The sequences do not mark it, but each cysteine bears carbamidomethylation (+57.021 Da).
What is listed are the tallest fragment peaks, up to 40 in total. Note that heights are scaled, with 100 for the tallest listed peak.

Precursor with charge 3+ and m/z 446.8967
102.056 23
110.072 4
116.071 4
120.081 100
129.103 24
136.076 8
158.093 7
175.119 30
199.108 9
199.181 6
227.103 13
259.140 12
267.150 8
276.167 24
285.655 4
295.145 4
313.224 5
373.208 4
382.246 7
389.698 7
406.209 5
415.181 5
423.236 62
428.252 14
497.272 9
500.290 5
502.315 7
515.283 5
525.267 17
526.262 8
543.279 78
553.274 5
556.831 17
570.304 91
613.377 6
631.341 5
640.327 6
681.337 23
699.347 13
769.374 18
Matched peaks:
175.119 → y1 +R
276.167 → y2 +T
423.236 → y3 +F
570.304 → y4 +F
285.655 → y4(2+)
699.347 → y5 +E
313.224 → b3 +KLA
428.252 → b4 +D
543.279 → b5 +D
640.327 → b6 +P
769.374 → b7 +E
158.093 → y1-17
259.140 → y2-17
406.209 → y3-17
553.274 → y4-17
681.337 → y5-18
389.698 → y6-18(2+)
525.267 → b5-18
515.283 → a5
199.108 → internal-PE-28
227.103 → internal-PE
267.150 → internal-FF-28
295.145 → internal-FF
415.181 → internal-LADD
102.056 → E immonium
120.081 → F immonium
Plausible peptides:
1. KLADDPEFFTR	confident
Modified residues: none
Precursor error: +5.0 ppm
Explained intensity: 84%
Bonds covered: 8 of 10
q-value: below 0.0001
Neutral mass: 1337.668 Da

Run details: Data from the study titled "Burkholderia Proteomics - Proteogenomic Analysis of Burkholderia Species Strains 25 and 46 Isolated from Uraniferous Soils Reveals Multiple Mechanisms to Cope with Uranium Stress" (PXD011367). Organism of origin: Burkholderia sp. H5.7(2011). The sample: strain: SRS-46; genome: SAMN08567954; material: cells; treatment: uranyl nitrate; dose: 1000 µM uranium; time: 1 day; medium: 4 M medium with 0.04% yeast extract. The peptides result from digestion with trypsin. The spectra were recorded on Q Exactive.